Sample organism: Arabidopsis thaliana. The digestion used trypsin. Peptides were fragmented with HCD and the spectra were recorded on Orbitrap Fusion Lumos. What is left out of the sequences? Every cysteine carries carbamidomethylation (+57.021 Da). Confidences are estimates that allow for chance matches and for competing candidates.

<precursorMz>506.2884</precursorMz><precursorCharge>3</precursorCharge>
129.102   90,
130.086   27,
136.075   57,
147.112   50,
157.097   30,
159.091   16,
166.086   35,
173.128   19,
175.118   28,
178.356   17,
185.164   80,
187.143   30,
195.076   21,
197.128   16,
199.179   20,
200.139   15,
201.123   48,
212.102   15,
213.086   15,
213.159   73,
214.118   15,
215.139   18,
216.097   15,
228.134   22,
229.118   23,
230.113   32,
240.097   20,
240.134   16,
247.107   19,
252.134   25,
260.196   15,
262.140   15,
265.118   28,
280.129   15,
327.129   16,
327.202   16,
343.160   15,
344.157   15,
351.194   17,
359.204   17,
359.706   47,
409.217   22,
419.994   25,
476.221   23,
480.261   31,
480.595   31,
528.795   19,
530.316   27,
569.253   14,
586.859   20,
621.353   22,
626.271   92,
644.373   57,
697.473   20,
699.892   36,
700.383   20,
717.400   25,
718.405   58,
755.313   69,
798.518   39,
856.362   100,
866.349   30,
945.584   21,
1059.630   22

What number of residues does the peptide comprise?
Peptide length = 13 residues.

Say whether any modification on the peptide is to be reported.
Modifications to report: none.

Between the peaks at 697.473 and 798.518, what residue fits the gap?
The gap comes to 101.045. The residue that fits is threonine (T), residue mass 101.048.

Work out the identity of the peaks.
y1-H2O (129.102), y1-NH3 (130.086), y1 (147.112), y3(2+) (187.143), b2-H2O (212.102), b2-NH3 (213.086), b2 (230.113), y2 (260.196), b3-H2O (327.129), internal DLN (343.160), y9(2+) (530.316), y10(2+) (586.859), y11(2+) (644.373), y6 (697.473), y12-NH3(2+) (699.892), y7 (798.518), y8 (945.584), y9 (1059.630)

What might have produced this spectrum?
* TQDLNFTARPLLK - 99%